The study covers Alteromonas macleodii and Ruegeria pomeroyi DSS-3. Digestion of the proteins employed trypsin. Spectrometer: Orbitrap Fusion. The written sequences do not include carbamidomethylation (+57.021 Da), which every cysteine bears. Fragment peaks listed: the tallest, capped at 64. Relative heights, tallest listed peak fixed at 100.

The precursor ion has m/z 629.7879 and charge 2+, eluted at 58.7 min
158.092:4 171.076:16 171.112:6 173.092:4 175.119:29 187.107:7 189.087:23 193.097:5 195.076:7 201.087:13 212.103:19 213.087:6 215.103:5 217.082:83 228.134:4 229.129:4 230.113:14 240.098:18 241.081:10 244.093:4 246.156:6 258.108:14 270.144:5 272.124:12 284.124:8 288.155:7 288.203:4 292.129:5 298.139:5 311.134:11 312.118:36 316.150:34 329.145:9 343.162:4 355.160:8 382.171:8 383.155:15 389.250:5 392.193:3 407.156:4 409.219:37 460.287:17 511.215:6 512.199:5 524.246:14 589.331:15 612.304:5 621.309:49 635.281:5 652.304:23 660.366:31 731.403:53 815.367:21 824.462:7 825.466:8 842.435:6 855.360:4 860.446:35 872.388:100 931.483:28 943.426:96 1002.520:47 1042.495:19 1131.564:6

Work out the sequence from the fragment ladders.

Since the precursor at m/z 629.7879 has charge 2+, its neutral mass is 1257.561 Da.

y series, read from the C-terminus, beginning at water plus a proton (19.018):
y1 175.119: +156.101 = R
y2 246.156: +71.037 = A
y3 409.219: +163.063 = Y
y4 524.246: +115.027 = D
y5 652.304: +128.058 = Q
y6 815.367: +163.063 = Y
y7 872.388: +57.021 = G
y8 943.426: +71.038 = A
y9 1042.495: +99.069 = V
From the final y ion to the full peptide (MH+): 216.07 = perhaps D + T, or E + S (order unknown)

Beginning at a proton (1.007), read the b ions from the N-terminus:
b2 217.082: +216.075 = perhaps D + T, or E + S (order unknown)
b3 316.150: +99.068 = V

From these steps alone: <216.075>VAGYQDYAR.

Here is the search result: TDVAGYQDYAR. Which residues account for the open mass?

216.075: TD, 216.075 by calculation
Whole peptide: calculated 1257.563 Da, measured 1257.561.

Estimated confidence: 0.99
Identified fragments:
* 872.388 = y7
* 943.426 = y8
* 217.082 = b2
* 409.219 = y3
* 316.150 = b3
* 175.119 = y1
* 652.304 = y5
* 189.087 = a2
* 815.367 = y6
* 1042.495 = y9
* 524.246 = y4
* 187.107 = internal DV-28
* 288.155 = a3
* 246.156 = y2
* 171.112 = internal VA
* 298.139 = b3-18
* 635.281 = y5-17
* 292.129 = internal YQ
* 215.103 = internal DV
* 158.092 = y1-17
* 244.093 = internal QD
* 343.162 = internal DVAG
* 855.360 = y7-17
* 229.129 = y2-17
* 407.156 = internal YQD
* 228.134 = internal VAG
* 392.193 = y3-17
Apparently also in the isolation window: QEAAEAAEATLR (2+), giving b2 258.108, y2 288.203, b3 329.145, y3 389.250, y4 460.287, y5 589.331, y6 660.366, y7 731.403, y8 860.446, y9 931.483, y10 1002.520, y11 1131.564